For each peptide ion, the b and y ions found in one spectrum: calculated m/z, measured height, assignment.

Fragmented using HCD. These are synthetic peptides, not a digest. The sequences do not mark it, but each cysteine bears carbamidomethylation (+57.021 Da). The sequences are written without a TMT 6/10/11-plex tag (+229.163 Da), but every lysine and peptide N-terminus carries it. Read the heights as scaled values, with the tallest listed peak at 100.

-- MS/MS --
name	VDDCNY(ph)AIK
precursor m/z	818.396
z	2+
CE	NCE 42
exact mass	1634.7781
329.239 (40.0) (b1)
376.276 (100.0) (y1)
444.266 (65.0) (b2)
489.360 (29.0) (y2)
559.292 (77.0) (b3)
560.397 (28.0) (y3)
719.323 (16.0) (b4)
803.427 (7.0) (y4)
833.366 (34.0) (b5)
917.469 (4.0) (y5)
1076.396 (14.0) (b6)
1147.433 (12.0) (b7)
1192.527 (4.0) (y7)
1260.517 (2.0) (b8)

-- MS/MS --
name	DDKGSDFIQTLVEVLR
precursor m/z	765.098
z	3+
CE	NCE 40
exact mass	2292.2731
175.119 (34.0) (y1)
288.203 (5.0) (y2)
345.197 (11.0) (b1)
387.271 (14.0) (y3)
409.245 (3.0) (b3^2)
437.755 (3.0) (b4^2)
460.224 (23.0) (b2)
481.271 (4.0) (b5^2)
516.314 (8.0) (y4)
538.785 (100.0) (b6^2)
612.319 (34.0) (b7^2)
615.382 (10.0) (y5)
668.861 (21.0) (b8^2)
728.466 (9.0) (y6)
732.890 (21.0) (b9^2)
783.414 (13.0) (b10^2)
829.514 (15.0) (y7)
839.956 (5.0) (b11^2)
889.490 (2.0) (b12^2)
917.535 (6.0) (y14^2)
954.012 (2.0) (b13^2)
957.573 (16.0) (y8)
975.049 (3.0) (y15^2)
1060.088 (5.0) (b15^2)
1076.562 (7.0) (b6)
1217.725 (16.0) (y10)
1223.631 (3.0) (b7)
1332.752 (2.0) (y11)
1336.715 (2.0) (b8)
1419.784 (1.0) (y12)
1476.806 (3.0) (y13)

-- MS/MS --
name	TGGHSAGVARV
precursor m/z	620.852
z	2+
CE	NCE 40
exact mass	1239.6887
274.187 (4.0) (y2)
331.218 (19.0) (b1)
335.180 (20.0) (b5^2)
370.698 (16.0) (b6^2)
388.239 (8.0) (b2)
399.209 (100.0) (b7^2)
445.261 (14.0) (b3)
448.743 (20.0) (b8^2)
484.262 (8.0) (b9^2)
501.314 (4.0) (y5)
562.312 (28.0) (b10^2)
572.352 (9.0) (y6)
582.320 (19.0) (b4)
659.383 (14.0) (y7)
669.352 (10.0) (b5)
740.389 (9.0) (b6)
797.410 (15.0) (b7)
896.479 (11.0) (b8)
910.485 (27.0) (y10)
967.516 (15.0) (b9)

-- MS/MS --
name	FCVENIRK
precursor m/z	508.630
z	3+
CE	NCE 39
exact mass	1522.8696
266.692 (7.0) (y2^2)
323.234 (15.0) (y3^2)
376.276 (100.0) (y1)
377.239 (30.0) (b1)
380.256 (80.0) (y4^2)
444.777 (6.0) (y5^2)
494.311 (12.0) (y6^2)
532.377 (3.0) (y2)
537.269 (75.0) (b2)
574.326 (35.0) (y7^2)
636.338 (38.0) (b3)
759.504 (2.0) (y4)
765.380 (32.0) (b4)
879.423 (21.0) (b5)
888.546 (3.0) (y5)
987.615 (3.0) (y6)
992.507 (6.0) (b6)
1147.646 (3.0) (y7)